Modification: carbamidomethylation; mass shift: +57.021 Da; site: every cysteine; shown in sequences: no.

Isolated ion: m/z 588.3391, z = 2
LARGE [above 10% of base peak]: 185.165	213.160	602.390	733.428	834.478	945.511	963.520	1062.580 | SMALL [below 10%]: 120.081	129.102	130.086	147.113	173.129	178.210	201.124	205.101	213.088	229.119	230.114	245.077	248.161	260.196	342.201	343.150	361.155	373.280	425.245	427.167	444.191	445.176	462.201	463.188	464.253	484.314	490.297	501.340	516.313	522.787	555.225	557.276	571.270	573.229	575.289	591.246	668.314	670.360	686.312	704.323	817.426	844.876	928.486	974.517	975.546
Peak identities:
mz,ion
147.11,y1 +K
260.20,y2 +L
373.28,y3 +I
501.34,y4 +Q
602.39,y5 +T
733.43,y6 +M
834.48,y7 +T
963.52,y8 +E
1062.58,y9 +V
213.16,b2 +LV
342.20,b3 +E
129.10,y1-H2O
130.09,y1-NH3
484.31,y4-NH3
945.51,y8-H2O
522.79,y9-H2O^2
425.25,b4-H2O
185.17,a2
201.12,int VE-CO
229.12,int VE
230.11,int TQ
361.16,int MTQ
462.20,int TMTQ
463.19,int ETMT
Likeliest peptide: LVETMTQILK
Reliability: 99%
Formula: C52H94N12O16S | Mass error: +0.4 ppm

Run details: The study's record names Spodoptera frugiperda and Trichoplusia ni. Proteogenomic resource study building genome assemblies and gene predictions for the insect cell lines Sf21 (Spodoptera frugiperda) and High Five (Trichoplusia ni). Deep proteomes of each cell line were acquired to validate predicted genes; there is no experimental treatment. Experimental condition: strain: High Five; material: cells; extract: tryptic peptides, high pH reversed-phase prefractionated; method: MaxQuant Andromeda peak list, HCD FTMS. Proteins were proteolysed with trypsin. These are deconvoluted peaks, so an ion of higher charge, the precursor included, can appear at its 1+ m/z.